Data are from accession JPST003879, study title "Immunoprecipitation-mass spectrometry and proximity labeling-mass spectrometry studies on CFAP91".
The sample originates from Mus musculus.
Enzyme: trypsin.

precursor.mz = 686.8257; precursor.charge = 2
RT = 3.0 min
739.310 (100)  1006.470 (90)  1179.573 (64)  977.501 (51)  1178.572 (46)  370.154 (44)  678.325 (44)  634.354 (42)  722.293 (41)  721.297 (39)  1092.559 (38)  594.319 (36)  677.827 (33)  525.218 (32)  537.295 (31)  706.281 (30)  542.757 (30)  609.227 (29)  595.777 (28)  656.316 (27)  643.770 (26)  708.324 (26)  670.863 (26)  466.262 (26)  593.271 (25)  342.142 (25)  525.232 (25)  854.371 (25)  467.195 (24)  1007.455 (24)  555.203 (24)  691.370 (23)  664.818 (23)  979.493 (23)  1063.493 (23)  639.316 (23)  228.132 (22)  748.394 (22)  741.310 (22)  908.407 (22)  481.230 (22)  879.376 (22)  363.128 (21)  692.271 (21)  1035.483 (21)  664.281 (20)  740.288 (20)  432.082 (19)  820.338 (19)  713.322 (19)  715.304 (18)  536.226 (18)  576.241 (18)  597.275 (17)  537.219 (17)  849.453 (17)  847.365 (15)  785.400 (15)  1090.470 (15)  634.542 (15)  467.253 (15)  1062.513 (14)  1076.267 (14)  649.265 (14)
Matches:
1. [+57.0215]-HSNQTNPAVGYK - medium
2. H[+57.0215]SNQTNPAVGYK - very low
Ion assignments, taking the likeliest candidate: 228.132: internal-AVG, 370.154: b6²⁺, 466.262: y4, 537.295: y5, 634.354: y6, 677.827: precursor-H2O²⁺, 678.325: precursor-NH3²⁺, 721.297: b6-H2O, 722.293: b6-NH3, 739.310: b6, 748.394: y7, 849.453: y8, 977.501: y9, 1006.470: b9, 1063.493: b10, 1178.572: y11, 1179.573: y11 13C